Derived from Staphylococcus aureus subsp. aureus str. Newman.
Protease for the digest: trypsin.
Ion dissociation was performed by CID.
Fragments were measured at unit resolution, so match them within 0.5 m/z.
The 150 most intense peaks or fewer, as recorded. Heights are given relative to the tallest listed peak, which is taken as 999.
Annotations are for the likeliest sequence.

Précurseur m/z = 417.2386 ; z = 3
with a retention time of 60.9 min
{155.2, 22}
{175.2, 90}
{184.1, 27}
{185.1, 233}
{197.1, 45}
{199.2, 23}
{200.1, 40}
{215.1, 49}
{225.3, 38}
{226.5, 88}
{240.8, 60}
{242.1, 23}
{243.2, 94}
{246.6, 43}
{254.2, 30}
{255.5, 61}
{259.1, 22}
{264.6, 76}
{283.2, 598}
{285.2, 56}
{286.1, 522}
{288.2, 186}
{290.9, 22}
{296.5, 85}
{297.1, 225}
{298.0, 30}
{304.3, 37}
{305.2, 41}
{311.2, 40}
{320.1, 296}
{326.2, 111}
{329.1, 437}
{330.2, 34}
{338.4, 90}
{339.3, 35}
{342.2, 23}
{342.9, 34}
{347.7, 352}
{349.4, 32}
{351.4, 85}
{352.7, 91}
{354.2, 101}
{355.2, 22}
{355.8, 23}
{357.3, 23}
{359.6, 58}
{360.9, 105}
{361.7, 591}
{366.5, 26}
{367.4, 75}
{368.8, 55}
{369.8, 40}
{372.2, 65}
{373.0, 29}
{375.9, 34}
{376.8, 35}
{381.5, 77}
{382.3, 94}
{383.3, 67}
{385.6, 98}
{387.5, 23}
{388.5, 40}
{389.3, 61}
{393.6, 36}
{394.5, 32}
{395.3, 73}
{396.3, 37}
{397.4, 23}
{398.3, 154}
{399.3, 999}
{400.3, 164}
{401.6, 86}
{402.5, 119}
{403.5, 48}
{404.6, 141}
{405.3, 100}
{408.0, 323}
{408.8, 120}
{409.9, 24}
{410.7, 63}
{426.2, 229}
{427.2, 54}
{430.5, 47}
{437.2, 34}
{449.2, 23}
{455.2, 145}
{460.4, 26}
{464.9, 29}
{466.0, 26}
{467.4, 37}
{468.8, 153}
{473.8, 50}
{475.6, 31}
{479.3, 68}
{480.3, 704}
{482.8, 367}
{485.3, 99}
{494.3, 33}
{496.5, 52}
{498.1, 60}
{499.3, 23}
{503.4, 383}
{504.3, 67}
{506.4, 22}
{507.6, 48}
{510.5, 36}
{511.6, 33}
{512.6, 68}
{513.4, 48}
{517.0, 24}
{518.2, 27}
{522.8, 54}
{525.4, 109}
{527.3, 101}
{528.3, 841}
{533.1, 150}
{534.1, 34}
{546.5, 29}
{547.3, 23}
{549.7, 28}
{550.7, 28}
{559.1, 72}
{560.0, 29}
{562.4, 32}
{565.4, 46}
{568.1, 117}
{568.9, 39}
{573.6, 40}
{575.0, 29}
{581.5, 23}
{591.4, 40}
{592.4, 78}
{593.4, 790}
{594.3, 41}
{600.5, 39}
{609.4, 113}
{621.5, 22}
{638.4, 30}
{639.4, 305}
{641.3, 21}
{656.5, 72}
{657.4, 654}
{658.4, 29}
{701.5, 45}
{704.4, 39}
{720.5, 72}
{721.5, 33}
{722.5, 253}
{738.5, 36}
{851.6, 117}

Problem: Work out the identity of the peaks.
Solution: [(185.1, "y1 +R(+10)"), (286.1, "y2 +T"), (399.3, "y3 +I"), (528.3, "y4 +E"), (657.4, "y5 +E"), (329.1, "y5++"), (385.6, "y6++ +I"), (480.3, "b4"), (593.4, "b5 +I"), (297.1, "b5++"), (722.5, "b6 +E"), (361.7, "b6++"), (851.6, "b7 +E"), (426.2, "b7++"), (482.8, "b8++ +I"), (382.3, "y3-NH3"), (288.2, "b5-H2O++"), (352.7, "b6-H2O++"), (400.3, "y3 isotope"), (594.3, "b5 isotope"), (658.4, "y5 isotope")]

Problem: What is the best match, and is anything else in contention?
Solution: AR(+10)EIIEEITR(+10) [confident, 99%]